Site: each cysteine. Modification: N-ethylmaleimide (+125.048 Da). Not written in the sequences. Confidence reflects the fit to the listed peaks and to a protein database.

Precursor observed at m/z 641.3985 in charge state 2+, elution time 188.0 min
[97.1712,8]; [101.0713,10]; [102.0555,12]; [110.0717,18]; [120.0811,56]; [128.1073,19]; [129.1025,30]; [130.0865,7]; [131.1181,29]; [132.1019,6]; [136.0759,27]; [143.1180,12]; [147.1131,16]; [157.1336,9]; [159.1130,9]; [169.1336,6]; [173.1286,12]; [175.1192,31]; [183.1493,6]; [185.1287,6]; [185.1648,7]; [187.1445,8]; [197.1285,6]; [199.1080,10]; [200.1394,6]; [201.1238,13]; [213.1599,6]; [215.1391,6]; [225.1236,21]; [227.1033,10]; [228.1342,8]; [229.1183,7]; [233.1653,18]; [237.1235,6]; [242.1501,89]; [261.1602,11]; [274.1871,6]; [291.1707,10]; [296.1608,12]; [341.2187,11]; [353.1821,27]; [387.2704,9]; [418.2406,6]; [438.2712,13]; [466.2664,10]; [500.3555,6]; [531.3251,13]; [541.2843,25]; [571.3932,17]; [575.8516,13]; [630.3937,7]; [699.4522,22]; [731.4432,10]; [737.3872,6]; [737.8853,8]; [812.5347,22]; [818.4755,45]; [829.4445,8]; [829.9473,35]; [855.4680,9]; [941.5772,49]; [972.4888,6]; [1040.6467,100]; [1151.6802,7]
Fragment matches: immonium Q 101.0713, immonium E 102.0555, y1 175.1192, b2-NH3 225.1236, b2 242.1501, y2 274.1871, b3 341.2187, y3 387.2704, y4 500.3555, y5 571.3932, y10-H2O 2+ 575.8516, y6 699.4522, y7 812.5347, y8 941.5772, y9 1040.6467, y10-NH3 1151.6802
Suggested sequence: IQVELQALLVR, 99%
Chemical formula: C58H104N16O16
Mass error: +0.6 ppm
Intensity explained: 40%
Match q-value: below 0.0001
Protein: Ectopic P granules protein 5 homolog (Epg5, Q9VE34)
Protein's organism: Drosophila melanogaster
Observed mass: 1280.782 Da
Residues whose order the peaks leave open: I1-Q2

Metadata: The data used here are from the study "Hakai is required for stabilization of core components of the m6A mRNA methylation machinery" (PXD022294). Taxonomy: Drosophila melanogaster. Experimental condition: strain: S2R+; material: cells; genotype: control knockdown (lacZ dsRNA). Protein cleavage by trypsin. Instrument used: Q Exactive Plus. Fragmentation used: HCD.